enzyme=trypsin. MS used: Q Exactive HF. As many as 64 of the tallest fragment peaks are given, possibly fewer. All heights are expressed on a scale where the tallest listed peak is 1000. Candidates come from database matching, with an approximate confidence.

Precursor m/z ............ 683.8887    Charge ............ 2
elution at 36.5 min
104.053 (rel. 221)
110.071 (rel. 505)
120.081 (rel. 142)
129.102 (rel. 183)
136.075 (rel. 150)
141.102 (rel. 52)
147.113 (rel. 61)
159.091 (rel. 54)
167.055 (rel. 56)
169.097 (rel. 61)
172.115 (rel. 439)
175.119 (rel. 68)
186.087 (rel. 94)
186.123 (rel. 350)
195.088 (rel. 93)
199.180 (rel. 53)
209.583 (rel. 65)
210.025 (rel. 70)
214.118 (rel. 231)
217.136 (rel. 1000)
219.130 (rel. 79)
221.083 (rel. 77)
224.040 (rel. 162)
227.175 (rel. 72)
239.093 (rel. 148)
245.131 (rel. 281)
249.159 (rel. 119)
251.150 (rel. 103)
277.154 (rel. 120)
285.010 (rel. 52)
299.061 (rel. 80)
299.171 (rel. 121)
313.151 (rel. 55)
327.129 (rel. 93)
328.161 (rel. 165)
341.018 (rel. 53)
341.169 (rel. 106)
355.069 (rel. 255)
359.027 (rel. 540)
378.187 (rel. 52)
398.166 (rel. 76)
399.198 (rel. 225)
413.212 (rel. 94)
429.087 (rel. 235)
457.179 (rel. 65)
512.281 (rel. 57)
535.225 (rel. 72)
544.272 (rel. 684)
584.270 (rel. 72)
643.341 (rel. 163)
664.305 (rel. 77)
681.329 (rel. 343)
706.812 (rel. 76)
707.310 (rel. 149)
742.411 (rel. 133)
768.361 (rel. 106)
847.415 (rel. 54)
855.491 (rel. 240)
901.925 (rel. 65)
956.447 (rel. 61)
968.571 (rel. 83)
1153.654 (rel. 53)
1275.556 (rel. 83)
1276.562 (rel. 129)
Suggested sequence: NVNAIIVVPNDAK - 99%
Modifications: none | Formula: C60H103N17O19 | Theoretical neutral mass: 1365.7616 Da | Mass error: +0.9 ppm | Matched intensity: 29% | Bond coverage: 8 of 12 | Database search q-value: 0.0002
Peak annotations:
| m/z | ion |
|---|---|
| 129.102 | y1-H2O |
| 147.113 | y1 |
| 186.123 | a2 |
| 214.118 | b2 |
| 299.171 | internal NAI |
| 327.129 | internal PND |
| 328.161 | b3 |
| 398.166 | internal PNDA |
| 399.198 | b4 |
| 512.281 | b5 |
| 544.272 | y5 |
| 643.341 | y6 |
| 742.411 | y7 |
| 855.491 | y8 |
| 968.571 | y9 |
| 1153.654 | y11 |
Another precursor seems to contribute: MIIYLHGFDSTSPGNHEK (3+), giving b2 245.131, y3 413.212, y6 681.329, y7 768.361, y9 956.447, y12 1275.556